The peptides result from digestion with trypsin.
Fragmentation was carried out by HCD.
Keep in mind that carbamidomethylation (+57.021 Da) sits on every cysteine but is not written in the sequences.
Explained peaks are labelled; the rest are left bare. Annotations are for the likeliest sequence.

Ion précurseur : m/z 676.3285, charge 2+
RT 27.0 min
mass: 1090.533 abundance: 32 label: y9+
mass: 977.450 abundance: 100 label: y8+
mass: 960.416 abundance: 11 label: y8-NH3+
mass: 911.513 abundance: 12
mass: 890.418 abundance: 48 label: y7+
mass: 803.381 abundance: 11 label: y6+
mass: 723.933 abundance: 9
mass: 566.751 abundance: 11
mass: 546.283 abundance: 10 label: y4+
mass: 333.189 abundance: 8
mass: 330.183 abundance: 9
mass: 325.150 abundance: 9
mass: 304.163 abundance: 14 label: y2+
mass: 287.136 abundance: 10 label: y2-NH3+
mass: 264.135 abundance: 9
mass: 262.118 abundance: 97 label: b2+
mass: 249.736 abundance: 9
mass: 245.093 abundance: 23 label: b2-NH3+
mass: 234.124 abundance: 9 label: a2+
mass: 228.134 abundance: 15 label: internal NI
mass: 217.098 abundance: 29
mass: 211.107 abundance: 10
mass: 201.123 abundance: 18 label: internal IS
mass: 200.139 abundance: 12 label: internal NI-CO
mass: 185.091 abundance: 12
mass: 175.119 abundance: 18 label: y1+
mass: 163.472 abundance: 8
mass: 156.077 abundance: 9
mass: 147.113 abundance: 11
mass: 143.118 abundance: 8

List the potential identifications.
FNISSQEIEER (prob. 99%)

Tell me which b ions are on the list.
b2.

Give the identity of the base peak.
The signal at m/z 977.450 corresponds to y8+, namely the last 8 residues (SSQEIEER), charge 1+.

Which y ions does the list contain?
y1, y2, y4, y6, y7, y8 and y9.